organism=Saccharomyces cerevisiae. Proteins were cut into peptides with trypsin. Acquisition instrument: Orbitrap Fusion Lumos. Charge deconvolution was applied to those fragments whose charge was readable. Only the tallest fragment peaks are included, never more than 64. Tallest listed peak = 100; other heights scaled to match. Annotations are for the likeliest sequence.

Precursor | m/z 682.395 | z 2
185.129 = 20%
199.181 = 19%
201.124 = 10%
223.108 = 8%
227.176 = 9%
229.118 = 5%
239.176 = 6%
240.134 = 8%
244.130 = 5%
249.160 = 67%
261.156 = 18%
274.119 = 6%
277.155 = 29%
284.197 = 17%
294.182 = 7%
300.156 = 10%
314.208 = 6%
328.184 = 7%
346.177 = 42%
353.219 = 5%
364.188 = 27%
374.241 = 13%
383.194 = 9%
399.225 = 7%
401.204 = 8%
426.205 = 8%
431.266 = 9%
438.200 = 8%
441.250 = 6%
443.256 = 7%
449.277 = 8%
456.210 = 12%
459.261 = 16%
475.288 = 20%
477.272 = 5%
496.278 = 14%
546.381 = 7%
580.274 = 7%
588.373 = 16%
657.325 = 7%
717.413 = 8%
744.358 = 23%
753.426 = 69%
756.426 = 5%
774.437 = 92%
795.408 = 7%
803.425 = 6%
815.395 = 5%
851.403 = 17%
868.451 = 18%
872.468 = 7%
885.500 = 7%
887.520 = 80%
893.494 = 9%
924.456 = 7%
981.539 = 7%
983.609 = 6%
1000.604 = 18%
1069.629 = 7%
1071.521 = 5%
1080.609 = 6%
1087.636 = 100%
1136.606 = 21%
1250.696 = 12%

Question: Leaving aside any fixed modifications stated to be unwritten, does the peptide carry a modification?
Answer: None.

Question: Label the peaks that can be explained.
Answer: IL-CO internal at 199.181; SI internal at 201.124; IL internal at 227.176; y2-NH3+ at 244.130; a2+ at 249.160; y2+ at 261.156; b2+ at 277.155; ILG internal at 284.197; LGE internal at 300.156; SIL internal at 314.208; b3-H2O+ at 346.177; b3+ at 364.188; y3+ at 374.241; GELT internal at 401.204; a4+ at 449.277; b4-H2O+ at 459.261; y4+ at 475.288; b4+ at 477.272; y5+ at 588.373; y6+ at 717.413; y7-H2O+ at 756.426; y7+ at 774.437; y8+ at 887.520; y9+ at 1000.604; y10-H2O+ at 1069.629; y10+ at 1087.636; y11+ at 1250.696

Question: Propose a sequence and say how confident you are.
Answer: LYSILGELTINK (99%)

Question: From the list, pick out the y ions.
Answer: y2, y3, y4, y5, y6, y7, y8, y9, y10 and y11.